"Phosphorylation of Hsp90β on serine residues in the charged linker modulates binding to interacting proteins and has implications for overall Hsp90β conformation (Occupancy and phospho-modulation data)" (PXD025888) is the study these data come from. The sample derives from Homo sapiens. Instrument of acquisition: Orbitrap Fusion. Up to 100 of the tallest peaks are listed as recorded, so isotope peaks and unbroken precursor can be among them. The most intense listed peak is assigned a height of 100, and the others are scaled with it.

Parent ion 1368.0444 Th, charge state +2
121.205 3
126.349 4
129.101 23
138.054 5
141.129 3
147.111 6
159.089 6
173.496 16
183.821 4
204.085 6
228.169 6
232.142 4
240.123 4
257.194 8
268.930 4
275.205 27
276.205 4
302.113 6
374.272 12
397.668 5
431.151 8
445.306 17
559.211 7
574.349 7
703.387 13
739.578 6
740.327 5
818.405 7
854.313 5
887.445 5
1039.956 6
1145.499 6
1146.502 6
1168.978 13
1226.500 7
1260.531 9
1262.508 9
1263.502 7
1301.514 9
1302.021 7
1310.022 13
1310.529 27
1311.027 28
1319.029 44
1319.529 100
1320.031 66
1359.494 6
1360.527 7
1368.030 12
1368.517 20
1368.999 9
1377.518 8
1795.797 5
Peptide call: WDEQTSNTKGDDDEES[Phospho]DEEAVKK
Certainty: 99%
PTMs: phosphorylation on S16 | Mass error: -0.9 ppm | Share of listed intensity explained: 72% | Protein match: U4/U6 small nuclear ribonucleoprotein Prp3 (PRPF3, O43395) | Location: 604-626 | Organism: Homo sapiens | Precursor neutral mass: 2734.074 Da | Stretches of unproven order: W1-D2, T5-D11, D13-S16
Identified fragments:
y1-H2O	129.101
y1	147.111
imm W	159.089
internal-VK	228.169
y2-H2O	257.194
y2	275.205
y2 13C	276.205
b2	302.113
y3	374.272
b3	431.151
y4	445.306
b4	559.211
y5	574.349
y6	703.387
y7	818.405
y8-H3PO4	887.445
y19-H3PO4²⁺	1039.956
y10-H3PO4	1145.499
y10-H3PO4 13C	1146.502
y11-H3PO4	1260.531
b11	1262.508
b11 13C	1263.502
prec-H3PO4²⁺	1319.029
prec-H3PO4²⁺ 13C	1319.529
prec-H3PO4²⁺ 13C2	1320.031
prec-NH3²⁺	1359.494
b12-NH3	1360.527
prec²⁺	1368.030
prec²⁺ 13C	1368.517
prec²⁺ 13C2	1368.999
b12	1377.518